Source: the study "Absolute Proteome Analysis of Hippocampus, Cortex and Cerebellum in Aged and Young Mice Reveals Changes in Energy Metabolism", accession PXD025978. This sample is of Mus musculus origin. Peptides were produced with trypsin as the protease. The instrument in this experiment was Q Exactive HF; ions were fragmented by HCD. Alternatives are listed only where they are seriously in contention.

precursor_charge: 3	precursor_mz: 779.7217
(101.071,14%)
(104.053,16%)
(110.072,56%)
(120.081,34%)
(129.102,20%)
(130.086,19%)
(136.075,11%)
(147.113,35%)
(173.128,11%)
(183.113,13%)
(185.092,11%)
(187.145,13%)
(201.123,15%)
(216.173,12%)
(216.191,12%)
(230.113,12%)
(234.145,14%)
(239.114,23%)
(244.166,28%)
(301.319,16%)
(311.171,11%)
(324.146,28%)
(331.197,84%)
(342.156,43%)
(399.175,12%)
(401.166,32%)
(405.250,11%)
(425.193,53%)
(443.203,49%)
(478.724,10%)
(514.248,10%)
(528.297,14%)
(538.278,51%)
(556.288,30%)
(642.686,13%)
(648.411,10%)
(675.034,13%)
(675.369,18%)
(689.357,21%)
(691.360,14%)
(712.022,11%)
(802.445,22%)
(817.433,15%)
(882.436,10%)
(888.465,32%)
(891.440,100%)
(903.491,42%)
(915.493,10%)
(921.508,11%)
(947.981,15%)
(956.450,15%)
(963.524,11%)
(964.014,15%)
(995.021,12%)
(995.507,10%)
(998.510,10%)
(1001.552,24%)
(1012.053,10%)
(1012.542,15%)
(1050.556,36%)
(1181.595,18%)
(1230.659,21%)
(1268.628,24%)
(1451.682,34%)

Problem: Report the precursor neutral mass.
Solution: The calculation (m/z − 1.00728) × 3 returns 2336.143 Da.

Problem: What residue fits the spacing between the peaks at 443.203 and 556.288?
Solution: The residue mass of leucine or isoleucine (L/I) is 113.084, which matches the gap of 113.085.

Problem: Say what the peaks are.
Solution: {"147.11": "y_1 +K", "234.15": "y_2 +S", "331.20": "y_3 +P", "689.36": "y_6 +SRD", "802.45": "y_7 +L", "903.49": "y_8 +T", "1050.56": "y_9 +F", "1181.60": "y_10 +M", "1268.63": "y_11 +S", "691.36": "y_12^2+ +I", "891.44": "y_16^2+", "947.98": "y_17^2+ +I", "998.51": "y_18^2+ +T", "342.16": "b_3 +GFH", "443.20": "b_4 +T", "556.29": "b_5 +I", "956.45": "b_9", "478.72": "b_9^2+", "129.10": "y_1-H2O", "130.09": "y_1-NH3", "882.44": "y_16-H2O^2+", "324.15": "b_3-H2O", "425.19": "b_4-H2O", "538.28": "b_5-H2O", "173.13": "internal IS-CO", "183.11": "internal IS-H2O", "185.09": "internal PS", "201.12": "internal IS", "239.11": "internal HT", "401.17": "internal PSTD", "514.25": "internal PSTDI", "104.05": "immonium M", "110.07": "immonium H", "120.08": "immonium F"}

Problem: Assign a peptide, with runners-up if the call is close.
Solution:
- GFHTIPSTDISMFTLSRDPSK (almost certain)

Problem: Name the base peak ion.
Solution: The ion at m/z 891.440 is y_16^2+, corresponding to the last 16 residues (PSTDISMFTLSRDPSK), charge 2+.

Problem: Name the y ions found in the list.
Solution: y1, y2, y3, y6, y7, y8, y9, y10, y11, y12, y16, y17 and y18.